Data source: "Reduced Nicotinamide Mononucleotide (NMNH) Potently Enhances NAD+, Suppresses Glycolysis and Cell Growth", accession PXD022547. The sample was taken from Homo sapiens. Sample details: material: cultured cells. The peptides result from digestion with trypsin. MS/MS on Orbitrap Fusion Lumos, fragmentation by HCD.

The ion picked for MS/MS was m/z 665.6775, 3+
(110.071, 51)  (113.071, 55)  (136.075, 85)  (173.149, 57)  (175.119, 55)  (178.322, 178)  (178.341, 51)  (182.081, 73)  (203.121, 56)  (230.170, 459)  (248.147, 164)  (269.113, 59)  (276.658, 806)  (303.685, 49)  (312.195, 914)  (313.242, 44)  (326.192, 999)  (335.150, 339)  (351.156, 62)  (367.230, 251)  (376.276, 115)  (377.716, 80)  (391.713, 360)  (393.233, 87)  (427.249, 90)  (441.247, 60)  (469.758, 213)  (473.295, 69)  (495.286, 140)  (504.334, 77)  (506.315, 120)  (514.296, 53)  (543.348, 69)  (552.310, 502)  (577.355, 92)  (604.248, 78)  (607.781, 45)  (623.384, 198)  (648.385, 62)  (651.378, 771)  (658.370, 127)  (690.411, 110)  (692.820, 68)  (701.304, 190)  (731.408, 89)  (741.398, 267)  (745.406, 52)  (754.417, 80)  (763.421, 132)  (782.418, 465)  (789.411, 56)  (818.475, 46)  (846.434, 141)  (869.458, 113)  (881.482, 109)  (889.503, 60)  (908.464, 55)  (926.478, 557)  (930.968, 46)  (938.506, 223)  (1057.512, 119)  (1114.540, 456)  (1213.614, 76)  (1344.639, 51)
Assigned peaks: y1 +Y at 182.081 | y2 +S at 269.113 | y4 +K[TMT6plex]D at 741.398 | y5 +Q at 869.458 | y6 +G at 926.478 | y7 +M at 1057.512 | y8 +G at 1114.540 | y9 +V at 1213.614 | y10 +M at 1344.639 | b1 +[TMT6plex]-H at 367.230 | b2 +Q at 495.286 | b2^2 at 248.147 | b3 +G at 552.310 | b3^2 at 276.658 | b4 +V at 651.378 | b4^2 at 326.192 | b5 +M at 782.418 | b5^2 at 391.713 | b6 +V at 881.482 | b6^2 at 441.247 | b7 +G at 938.506 | b7^2 at 469.758 | y6-H2O at 908.464 | a4 at 623.384 | int. K[TMT6plex]D at 473.295 | int. GQK[TMT6plex] at 543.348 | int. GQK[TMT6plex]D at 658.370 | H immonium at 110.071 | Y immonium at 136.075 | cleaved tag at 230.170
Interpretation: [TMT6plex]-HQGVMVGMGQK[TMT6plex]DSY
How sure: 99%
Modifications: a TMT 6/10/11-plex tag on the N-terminus and a TMT 6/10/11-plex tag on K11
Calculated monoisotopic mass: 1994.0119 Da
Mass error: -0.6 ppm
Share of listed intensity explained: 67%
Bond coverage: 12 of 13
Cleavage: one end was not made by the enzyme
Residues whose order the peaks leave open: K11-D12